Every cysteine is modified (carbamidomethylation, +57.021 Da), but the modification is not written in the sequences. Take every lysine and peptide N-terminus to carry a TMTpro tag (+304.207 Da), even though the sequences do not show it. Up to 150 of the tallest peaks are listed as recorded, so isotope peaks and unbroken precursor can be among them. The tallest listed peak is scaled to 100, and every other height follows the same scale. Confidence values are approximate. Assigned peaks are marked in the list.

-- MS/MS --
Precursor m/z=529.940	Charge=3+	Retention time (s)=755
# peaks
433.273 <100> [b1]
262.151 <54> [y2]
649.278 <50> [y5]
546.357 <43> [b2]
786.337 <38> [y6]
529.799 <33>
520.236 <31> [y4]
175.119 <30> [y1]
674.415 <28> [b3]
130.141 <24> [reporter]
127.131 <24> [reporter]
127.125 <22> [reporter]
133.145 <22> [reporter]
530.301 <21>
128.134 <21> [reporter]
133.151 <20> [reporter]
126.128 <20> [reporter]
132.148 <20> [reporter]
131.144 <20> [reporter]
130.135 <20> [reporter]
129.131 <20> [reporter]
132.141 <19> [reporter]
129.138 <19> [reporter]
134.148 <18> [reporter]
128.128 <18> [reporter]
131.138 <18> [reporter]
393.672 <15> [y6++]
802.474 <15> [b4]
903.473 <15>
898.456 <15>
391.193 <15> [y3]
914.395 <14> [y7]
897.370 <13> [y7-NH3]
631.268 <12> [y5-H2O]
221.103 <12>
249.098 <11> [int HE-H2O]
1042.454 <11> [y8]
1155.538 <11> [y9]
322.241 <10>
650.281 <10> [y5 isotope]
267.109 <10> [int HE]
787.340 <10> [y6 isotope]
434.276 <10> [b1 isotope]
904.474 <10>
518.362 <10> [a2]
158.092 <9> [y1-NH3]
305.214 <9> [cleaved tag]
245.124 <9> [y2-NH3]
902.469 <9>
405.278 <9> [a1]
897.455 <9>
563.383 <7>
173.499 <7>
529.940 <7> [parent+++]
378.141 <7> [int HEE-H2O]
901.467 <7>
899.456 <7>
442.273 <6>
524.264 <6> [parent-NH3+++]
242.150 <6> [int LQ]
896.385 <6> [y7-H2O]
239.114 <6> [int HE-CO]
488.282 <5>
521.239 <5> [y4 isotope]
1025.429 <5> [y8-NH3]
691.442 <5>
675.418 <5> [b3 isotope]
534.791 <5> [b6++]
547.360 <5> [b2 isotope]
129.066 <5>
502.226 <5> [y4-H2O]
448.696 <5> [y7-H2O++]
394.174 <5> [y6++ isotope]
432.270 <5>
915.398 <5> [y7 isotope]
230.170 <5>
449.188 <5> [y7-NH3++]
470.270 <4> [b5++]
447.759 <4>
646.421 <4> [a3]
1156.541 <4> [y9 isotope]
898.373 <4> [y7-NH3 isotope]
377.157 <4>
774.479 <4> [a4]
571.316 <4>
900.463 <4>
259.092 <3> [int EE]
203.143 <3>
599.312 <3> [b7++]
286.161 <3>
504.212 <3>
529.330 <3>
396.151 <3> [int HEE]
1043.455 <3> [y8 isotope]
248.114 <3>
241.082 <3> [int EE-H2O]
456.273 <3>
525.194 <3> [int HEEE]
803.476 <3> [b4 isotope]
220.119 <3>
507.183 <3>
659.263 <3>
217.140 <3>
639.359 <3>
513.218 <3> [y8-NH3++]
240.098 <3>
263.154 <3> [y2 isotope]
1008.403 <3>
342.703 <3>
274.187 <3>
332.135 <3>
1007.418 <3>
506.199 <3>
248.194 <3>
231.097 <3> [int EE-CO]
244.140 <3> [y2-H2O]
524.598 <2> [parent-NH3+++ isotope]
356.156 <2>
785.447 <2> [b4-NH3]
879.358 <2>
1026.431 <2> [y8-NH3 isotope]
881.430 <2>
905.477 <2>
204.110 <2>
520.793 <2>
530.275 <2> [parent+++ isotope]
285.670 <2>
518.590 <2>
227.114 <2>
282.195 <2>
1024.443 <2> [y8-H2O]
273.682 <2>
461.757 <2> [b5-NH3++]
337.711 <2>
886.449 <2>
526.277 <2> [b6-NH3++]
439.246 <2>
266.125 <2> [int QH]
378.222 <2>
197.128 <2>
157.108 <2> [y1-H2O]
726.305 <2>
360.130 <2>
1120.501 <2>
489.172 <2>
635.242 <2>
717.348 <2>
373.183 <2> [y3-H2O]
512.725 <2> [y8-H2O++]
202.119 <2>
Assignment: QLQQHEEESR
Confidence: confident
Next best: nothing close
Modified residues: only the fixed ones
Theoretical neutral mass: 1586.7973 Da
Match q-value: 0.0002
Species: Rattus norvegicus
Observed mass: 1586.798 Da
Stretches of unproven order: none

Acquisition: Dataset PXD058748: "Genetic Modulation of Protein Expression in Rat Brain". Biological source: Rattus norvegicus. Conditions of this sample: material: whole brain. Proteolysis was carried out with trypsin. Recorded with HCD fragmentation (instrument: Orbitrap Fusion).